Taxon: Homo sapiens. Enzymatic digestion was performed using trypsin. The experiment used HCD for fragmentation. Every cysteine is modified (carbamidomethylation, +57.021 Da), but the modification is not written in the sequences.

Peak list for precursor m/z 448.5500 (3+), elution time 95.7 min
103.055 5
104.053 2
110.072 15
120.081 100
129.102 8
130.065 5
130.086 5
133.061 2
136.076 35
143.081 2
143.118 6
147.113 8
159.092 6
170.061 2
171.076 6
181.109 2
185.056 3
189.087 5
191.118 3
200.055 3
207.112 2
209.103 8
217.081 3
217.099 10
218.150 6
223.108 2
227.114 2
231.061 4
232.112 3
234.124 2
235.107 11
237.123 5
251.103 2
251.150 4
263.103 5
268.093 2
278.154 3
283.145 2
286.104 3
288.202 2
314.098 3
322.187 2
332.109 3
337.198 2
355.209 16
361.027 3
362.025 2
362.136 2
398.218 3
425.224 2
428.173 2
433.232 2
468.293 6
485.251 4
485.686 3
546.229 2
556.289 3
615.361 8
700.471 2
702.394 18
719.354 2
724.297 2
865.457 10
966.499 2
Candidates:
1. FDN[+0.9840]TYSFIHAK [50%]
2. FDNTYSFIHAK isolated at M+1 [45%]
Deamidation and a 13C precursor both add about 1 Da.
Observed mass: 1342.628 Da
Peak annotations, assuming the first: 147.11 y1, 218.15 y2, 355.21 y3, 468.29 y4, 615.36 y5, 702.39 y6, 865.46 y7, 433.23 y7 2+, 966.50 y8, 263.10 b2, 129.10 y1-H2O, 130.09 y1-NH3, 337.20 y3-H2O, 235.11 a2, 181.11 int HA-CO, 189.09 int N[+0.9840]T-CO, 209.10 int HA, 217.08 int N[+0.9840]T, 223.11 int YS-CO, 231.06 int DN[+0.9840], 251.10 int YS, 251.15 int IH, 314.10 int DN[+0.9840]T-H2O, 322.19 int IHA, 332.11 int DN[+0.9840]T, 398.22 int FIH, 485.25 int SFIH, 110.07 Imm-H, 120.08 Imm-F, 136.08 Imm-Y